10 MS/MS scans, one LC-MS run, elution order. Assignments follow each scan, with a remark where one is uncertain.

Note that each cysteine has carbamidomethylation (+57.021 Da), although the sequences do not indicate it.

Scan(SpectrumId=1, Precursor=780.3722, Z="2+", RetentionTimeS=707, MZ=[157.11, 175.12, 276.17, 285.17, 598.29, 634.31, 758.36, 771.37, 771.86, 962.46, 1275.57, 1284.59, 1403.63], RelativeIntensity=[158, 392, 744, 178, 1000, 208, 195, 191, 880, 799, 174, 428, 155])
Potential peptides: {"RQPTDAAGETAGETR": 0.90}
Chemical formula: C61H102N22O26 | Monoisotopic mass: 1558.7336 Da | Neutral mass: 1558.730 Da
Fragment matches: 157.11 is y1-H2O; 175.12 is y1; 276.17 is y2; 285.17 is b2; 598.29 is b5; 634.31 is y6; 771.37 is precursor-H2O 2+; 771.86 is precursor-NH3 2+; 962.46 is y10; 1275.57 is y13; 1284.59 is b13; 1403.63 is y14

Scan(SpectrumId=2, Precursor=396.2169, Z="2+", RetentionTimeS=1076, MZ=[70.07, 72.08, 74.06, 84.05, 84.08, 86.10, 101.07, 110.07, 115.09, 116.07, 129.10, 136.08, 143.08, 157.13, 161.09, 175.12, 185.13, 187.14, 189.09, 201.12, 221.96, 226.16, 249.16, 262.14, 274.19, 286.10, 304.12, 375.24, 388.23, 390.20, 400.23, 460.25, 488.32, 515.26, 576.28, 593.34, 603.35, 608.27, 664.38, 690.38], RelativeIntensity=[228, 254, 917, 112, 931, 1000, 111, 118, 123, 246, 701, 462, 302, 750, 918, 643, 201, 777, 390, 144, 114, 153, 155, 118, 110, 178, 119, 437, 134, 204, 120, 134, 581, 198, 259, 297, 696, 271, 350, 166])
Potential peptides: {"TSDLTVR": 0.99}
Chemical formula: C32H58N10O13 | Monoisotopic mass: 790.4185 Da | Neutral mass: 790.419 Da
Fragment matches: 72.08 is imm. V; 74.06 is a1; 86.10 is imm. L/I; 161.09 is a2; 175.12 is y1; 189.09 is b2; 201.12 is int TV; 274.19 is y2; 286.10 is b3-H2O; 304.12 is b3; 375.24 is y3; 488.32 is y4; 603.35 is y5; 690.38 is y6

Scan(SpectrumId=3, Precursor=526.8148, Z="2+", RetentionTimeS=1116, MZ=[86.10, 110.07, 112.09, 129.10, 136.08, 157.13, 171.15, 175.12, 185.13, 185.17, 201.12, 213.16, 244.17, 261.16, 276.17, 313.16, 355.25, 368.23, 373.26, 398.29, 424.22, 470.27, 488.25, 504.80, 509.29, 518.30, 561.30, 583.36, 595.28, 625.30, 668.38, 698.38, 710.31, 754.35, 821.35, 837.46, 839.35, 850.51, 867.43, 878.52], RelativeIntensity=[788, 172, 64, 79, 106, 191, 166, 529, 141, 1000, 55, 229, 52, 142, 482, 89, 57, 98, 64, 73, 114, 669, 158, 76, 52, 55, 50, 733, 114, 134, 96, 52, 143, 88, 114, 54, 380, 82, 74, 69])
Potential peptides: {"VVRDPTPLR": 0.99}
Chemical formula: C46H81N15O13 | Monoisotopic mass: 1051.6138 Da | Neutral mass: 1051.615 Da
Fragment matches: 86.10 is imm. L/I; 112.09 is imm. R-NH3; 171.15 is a2; 175.12 is y1; 355.25 is b3; 368.23 is y3-NH3; 470.27 is b4; 518.30 is precursor-NH3 2+; 583.36 is y5; 668.38 is b6; 698.38 is y6; 837.46 is y7-NH3
Probable second peptide in the scan: LVEDGNYGGK, charge 2, m/z 526.26; its peaks: 213.16 is b2; 261.16 is y3; 424.22 is y4; 595.28 is y6; 710.31 is y7; 839.35 is y8

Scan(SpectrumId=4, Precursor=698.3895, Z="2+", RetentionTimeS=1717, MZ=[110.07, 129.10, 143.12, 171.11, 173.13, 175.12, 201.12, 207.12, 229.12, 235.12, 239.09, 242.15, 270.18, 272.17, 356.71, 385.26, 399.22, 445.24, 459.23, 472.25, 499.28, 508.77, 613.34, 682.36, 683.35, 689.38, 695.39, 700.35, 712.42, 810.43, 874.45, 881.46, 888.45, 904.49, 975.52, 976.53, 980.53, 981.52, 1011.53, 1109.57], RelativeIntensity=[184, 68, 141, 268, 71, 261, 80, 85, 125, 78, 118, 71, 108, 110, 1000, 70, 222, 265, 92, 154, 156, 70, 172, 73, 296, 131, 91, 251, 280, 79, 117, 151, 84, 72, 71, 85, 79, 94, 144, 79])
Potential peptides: {"AVVEVADGGGRLPR": 0.99}
Chemical formula: C59H102N20O19 | Monoisotopic mass: 1394.7630 Da | Neutral mass: 1394.764 Da
Fragment matches: 143.12 is a2; 171.11 is b2; 175.12 is y1; 201.12 is int VE-CO; 229.12 is int VE; 270.18 is b3; 272.17 is y2; 356.71 is y7 2+; 385.26 is y3; 399.22 is b4; 499.28 is y10 2+; 613.34 is y12 2+; 689.38 is precursor-H2O 2+; 695.39 is y7-NH3; 712.42 is y7; 881.46 is y9-NH3; 980.53 is y10-NH3; 1011.53 is b11; 1109.57 is y11-NH3

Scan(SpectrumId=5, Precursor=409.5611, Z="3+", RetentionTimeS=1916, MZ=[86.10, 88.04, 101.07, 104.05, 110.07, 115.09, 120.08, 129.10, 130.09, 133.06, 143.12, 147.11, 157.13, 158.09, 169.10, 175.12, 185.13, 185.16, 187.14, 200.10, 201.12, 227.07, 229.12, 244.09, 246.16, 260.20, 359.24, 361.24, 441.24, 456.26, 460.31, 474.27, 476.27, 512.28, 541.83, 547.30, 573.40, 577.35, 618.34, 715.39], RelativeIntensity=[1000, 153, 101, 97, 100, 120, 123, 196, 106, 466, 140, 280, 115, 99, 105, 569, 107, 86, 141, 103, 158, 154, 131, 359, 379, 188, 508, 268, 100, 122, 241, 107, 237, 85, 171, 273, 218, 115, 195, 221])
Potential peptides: {"IAQQAPAAGMLR": 0.99}
Chemical formula: C52H91N17O15S | Monoisotopic mass: 1225.6601 Da | Neutral mass: 1225.661 Da
Fragment matches: 86.10 is imm. L/I; 101.07 is imm. Q; 104.05 is imm. M; 157.13 is a2; 158.09 is y1-NH3; 175.12 is y1; 185.13 is b2; 200.10 is int AAG; 441.24 is b4; 476.27 is y4; 512.28 is b5; 547.30 is y5; 618.34 is y6; 715.39 is y7

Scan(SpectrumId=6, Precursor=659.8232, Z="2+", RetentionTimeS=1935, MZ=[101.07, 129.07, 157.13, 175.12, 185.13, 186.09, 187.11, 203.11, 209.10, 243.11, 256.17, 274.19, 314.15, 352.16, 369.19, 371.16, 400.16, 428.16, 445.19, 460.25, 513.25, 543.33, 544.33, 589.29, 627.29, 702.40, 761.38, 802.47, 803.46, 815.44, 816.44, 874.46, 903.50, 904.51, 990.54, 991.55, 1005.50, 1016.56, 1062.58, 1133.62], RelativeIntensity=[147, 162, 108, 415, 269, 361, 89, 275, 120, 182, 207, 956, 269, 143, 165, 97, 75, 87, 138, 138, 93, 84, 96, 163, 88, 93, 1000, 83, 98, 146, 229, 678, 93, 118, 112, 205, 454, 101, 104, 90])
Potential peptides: {"AGGQMLTAEADVR": 0.99}
Chemical formula: C53H91N17O20S | Monoisotopic mass: 1317.6347 Da | Neutral mass: 1317.632 Da
Fragment matches: 101.07 is a2; 129.07 is b2; 175.12 is y1; 186.09 is b3; 243.11 is int GGQ; 274.19 is y2; 314.15 is b4; 428.16 is b5-NH3; 445.19 is b5; 460.25 is y4; 589.29 is y5; 761.38 is y7; 874.46 is y8; 1005.50 is y9

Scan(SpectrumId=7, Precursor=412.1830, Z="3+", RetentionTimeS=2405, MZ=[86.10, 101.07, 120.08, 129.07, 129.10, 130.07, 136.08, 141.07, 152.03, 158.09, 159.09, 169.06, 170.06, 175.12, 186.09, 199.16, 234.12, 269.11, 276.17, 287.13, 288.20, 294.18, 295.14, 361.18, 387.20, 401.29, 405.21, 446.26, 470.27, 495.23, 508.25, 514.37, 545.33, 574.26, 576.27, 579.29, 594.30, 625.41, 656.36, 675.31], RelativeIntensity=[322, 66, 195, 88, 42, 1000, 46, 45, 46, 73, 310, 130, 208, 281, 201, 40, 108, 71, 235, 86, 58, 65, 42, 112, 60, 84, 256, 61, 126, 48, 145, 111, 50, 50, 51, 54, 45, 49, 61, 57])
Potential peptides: {"THWDMLM[Oxidation]ER": 0.30, "THWDM[Oxidation]LMER": 0.30}
The site of the modification is ambiguous.
Neutral mass: 1233.527 Da
Fragment matches, taking the likeliest candidate: 86.10 is imm. L/I; 158.09 is y1-NH3; 159.09 is imm. W; 175.12 is y1; 287.13 is y2-NH3; 387.20 is y3-CH4SO

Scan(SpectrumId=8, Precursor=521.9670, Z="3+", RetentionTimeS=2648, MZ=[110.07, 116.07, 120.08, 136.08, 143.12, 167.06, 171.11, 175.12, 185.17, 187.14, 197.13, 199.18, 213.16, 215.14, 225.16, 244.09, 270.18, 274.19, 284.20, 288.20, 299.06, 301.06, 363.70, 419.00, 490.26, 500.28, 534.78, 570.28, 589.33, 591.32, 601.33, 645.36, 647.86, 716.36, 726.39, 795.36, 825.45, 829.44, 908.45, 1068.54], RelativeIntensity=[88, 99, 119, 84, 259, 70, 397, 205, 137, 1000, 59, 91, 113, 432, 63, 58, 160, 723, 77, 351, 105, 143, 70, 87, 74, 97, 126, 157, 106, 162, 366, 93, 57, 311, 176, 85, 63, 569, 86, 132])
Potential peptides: {"VAVLLGGEVHVTDVR": 0.99}
Chemical formula: C69H118N20O21 | Monoisotopic mass: 1562.8780 Da | Neutral mass: 1562.879 Da
Fragment matches: 110.07 is imm. H; 143.12 is a2; 171.11 is b2; 175.12 is y1; 244.09 is int GGE; 270.18 is b3; 274.19 is y2; 284.20 is int AVL; 363.70 is y6 2+; 490.26 is y4; 534.78 is y10 2+; 589.33 is y5; 591.32 is y11 2+; 647.86 is y12 2+; 726.39 is y6; 825.45 is y7; 1068.54 is y10

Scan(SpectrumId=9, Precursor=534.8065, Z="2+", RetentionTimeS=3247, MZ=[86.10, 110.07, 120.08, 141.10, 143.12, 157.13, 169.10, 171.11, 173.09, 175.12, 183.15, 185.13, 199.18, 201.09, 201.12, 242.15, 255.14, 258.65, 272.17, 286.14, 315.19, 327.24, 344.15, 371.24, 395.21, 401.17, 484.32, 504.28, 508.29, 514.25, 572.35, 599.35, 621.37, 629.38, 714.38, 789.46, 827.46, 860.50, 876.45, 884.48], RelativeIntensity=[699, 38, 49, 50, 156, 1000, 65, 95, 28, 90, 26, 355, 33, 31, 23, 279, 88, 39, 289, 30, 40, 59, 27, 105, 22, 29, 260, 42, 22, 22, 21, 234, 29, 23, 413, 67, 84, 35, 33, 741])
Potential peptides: {"ALGLDDLVPR": 0.99}
Chemical formula: C47H81N13O15 | Monoisotopic mass: 1067.5975 Da | Neutral mass: 1067.598 Da
Fragment matches: 86.10 is imm. L/I; 143.12 is int LG-CO; 157.13 is a2; 171.11 is int LG; 175.12 is y1; 185.13 is b2; 242.15 is b3; 255.14 is y2-NH3; 272.17 is y2; 286.14 is int GLD; 344.15 is int LDD; 371.24 is y3; 401.17 is int GLDD; 484.32 is y4; 599.35 is y5; 714.38 is y6; 827.46 is y7; 884.48 is y8

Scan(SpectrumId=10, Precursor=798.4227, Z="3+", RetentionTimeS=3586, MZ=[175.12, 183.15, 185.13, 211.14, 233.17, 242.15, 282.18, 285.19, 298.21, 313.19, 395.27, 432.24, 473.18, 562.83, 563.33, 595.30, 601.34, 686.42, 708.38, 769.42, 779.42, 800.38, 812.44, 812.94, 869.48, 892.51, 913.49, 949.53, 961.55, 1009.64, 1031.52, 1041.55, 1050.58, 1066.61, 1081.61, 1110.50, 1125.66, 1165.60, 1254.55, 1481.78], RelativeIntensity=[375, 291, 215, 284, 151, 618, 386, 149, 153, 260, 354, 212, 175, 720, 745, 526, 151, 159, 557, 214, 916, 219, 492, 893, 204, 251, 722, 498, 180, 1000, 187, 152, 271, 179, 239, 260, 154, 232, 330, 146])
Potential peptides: {"AGLAPLKDFPAFDTGLALYWAR": 0.90}
Chemical formula: C115H169N27O29 | Monoisotopic mass: 2392.2580 Da | Neutral mass: 2392.246 Da
Fragment matches: 175.12 is y1; 242.15 is b3; 282.18 is int LAP; 285.19 is a4; 298.21 is int LAL; 313.19 is b4; 395.27 is int LAPL; 432.24 is y3; 595.30 is y4; 708.38 is y5; 779.42 is y6; 892.51 is y7; 949.53 is y8; 1050.58 is y9; 1081.61 is b11; 1165.60 is y10

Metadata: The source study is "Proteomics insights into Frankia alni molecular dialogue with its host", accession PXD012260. This sample is of Frankia alni ACN14a origin. The sample: strain: ACN14a. Proteins were cut into peptides with trypsin. For these measurements the instrument was Q Exactive.